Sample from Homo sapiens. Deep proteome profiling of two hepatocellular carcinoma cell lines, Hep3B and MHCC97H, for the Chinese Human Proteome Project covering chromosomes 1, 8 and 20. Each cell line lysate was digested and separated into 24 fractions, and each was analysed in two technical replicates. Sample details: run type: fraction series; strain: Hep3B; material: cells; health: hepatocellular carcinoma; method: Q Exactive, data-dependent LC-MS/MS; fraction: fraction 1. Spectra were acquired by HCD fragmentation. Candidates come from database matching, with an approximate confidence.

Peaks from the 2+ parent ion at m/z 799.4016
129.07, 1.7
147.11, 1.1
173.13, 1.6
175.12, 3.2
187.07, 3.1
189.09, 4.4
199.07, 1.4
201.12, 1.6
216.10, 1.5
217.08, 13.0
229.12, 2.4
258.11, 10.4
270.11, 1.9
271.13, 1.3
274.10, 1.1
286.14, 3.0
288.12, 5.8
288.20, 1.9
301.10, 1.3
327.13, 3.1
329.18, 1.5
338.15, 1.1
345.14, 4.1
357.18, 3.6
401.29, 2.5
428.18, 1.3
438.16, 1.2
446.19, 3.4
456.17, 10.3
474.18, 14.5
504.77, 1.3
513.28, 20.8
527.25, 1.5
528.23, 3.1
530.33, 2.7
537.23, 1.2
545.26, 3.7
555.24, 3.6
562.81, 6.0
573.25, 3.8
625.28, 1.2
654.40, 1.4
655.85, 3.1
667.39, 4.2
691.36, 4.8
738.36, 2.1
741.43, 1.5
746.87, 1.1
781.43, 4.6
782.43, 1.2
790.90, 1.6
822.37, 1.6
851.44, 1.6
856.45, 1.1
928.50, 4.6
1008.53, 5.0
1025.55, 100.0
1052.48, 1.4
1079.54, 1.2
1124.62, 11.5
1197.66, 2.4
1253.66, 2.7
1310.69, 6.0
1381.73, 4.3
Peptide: SEAGEVPFNHEILR
Match probability: 0.99
Mods: none
Elemental formula: C70H108N20O23
Share of listed intensity explained: 89%
Backbone bonds with an ion: 12 of 13
Observed mass: 1596.789 Da
Fragment matches:
129.07, 1.7 = internal AG
147.11, 1.1 = ?
173.13, 1.6 = ?
175.12, 3.2 = y1
187.07, 3.1 = internal GE
189.09, 4.4 = a2
199.07, 1.4 = b2-H2O
201.12, 1.6 = internal EV-CO
216.10, 1.5 = ?
217.08, 13.0 = b2
229.12, 2.4 = internal EV
258.11, 10.4 = internal EAG
270.11, 1.9 = b3-H2O
271.13, 1.3 = ?
274.10, 1.1 = ?
286.14, 3.0 = internal GEV
288.12, 5.8 = b3
288.20, 1.9 = y2
301.10, 1.3 = ?
327.13, 3.1 = b4-H2O
329.18, 1.5 = ?
338.15, 1.1 = ?
345.14, 4.1 = b4
357.18, 3.6 = internal AGEV
401.29, 2.5 = y3
428.18, 1.3 = ?
438.16, 1.2 = ?
446.19, 3.4 = a5
456.17, 10.3 = b5-H2O
474.18, 14.5 = b5
504.77, 1.3 = y8-NH3^2
513.28, 20.8 = y8^2
527.25, 1.5 = ?
528.23, 3.1 = ?
530.33, 2.7 = y4
537.23, 1.2 = ?
545.26, 3.7 = a6
555.24, 3.6 = b6-H2O
562.81, 6.0 = y9^2
573.25, 3.8 = b6
625.28, 1.2 = internal PFNHE
654.40, 1.4 = ?
655.85, 3.1 = y11^2
667.39, 4.2 = y5
691.36, 4.8 = y12^2
738.36, 2.1 = internal PFNHEI
741.43, 1.5 = ?
746.87, 1.1 = ?
781.43, 4.6 = y6
782.43, 1.2 = ?
790.90, 1.6 = ?
822.37, 1.6 = ?
851.44, 1.6 = ?
856.45, 1.1 = ?
928.50, 4.6 = y7
1008.53, 5.0 = y8-NH3
1025.55, 100.0 = y8
1052.48, 1.4 = ?
1079.54, 1.2 = ?
1124.62, 11.5 = y9
1197.66, 2.4 = ?
1253.66, 2.7 = y10
1310.69, 6.0 = y11
1381.73, 4.3 = y12